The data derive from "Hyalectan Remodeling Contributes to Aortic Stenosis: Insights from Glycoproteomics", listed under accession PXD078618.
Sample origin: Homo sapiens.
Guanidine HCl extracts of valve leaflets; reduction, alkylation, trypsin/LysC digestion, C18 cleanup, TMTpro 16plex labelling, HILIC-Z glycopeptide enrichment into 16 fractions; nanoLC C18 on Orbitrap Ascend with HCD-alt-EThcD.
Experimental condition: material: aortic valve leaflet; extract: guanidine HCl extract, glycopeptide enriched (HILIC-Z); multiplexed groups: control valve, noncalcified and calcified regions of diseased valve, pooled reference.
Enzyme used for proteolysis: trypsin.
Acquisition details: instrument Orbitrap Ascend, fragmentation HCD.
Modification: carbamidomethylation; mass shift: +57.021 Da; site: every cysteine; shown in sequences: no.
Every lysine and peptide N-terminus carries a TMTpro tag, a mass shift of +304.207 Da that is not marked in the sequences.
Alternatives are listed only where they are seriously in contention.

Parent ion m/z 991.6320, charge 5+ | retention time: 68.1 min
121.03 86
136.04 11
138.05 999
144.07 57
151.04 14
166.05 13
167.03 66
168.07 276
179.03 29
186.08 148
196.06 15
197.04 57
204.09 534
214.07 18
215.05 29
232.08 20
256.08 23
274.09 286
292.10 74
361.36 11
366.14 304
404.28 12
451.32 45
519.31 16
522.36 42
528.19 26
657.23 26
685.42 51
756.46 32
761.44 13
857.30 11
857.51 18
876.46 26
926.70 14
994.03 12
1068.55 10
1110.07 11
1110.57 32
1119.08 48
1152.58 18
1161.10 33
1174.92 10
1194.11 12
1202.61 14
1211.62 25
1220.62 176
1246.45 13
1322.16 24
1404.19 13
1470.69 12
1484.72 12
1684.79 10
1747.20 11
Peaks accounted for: 451.32: y1; 522.36: y2; 685.42: y3; 756.46: y4; 857.51: y5; 404.28: b1; 519.31: b2; 761.44: b4; 876.46: b5; 1152.58: b7; 1068.55: y7-NH3; 138.05: oxonium HexNAc fragment; 144.07: oxonium HexNAc fragment; 168.07: oxonium HexNAc-2H2O; 186.08: oxonium HexNAc-H2O; 204.09: oxonium HexNAc; 274.09: oxonium NeuAc-H2O; 292.10: oxonium NeuAc; 366.14: oxonium HexHexNAc; 528.19: oxonium Hex2HexNAc; 657.23: oxonium HexHexNAcNeuAc; 1119.08: Y0^2+; 1220.62: Y1^2+; 1322.16: Y2^2+
First choice: VDLEDFENNTAYAK plus an N-glycan near 2717 Da; its composition is open
Probability: 90%
Observed mass: 4953.124 Da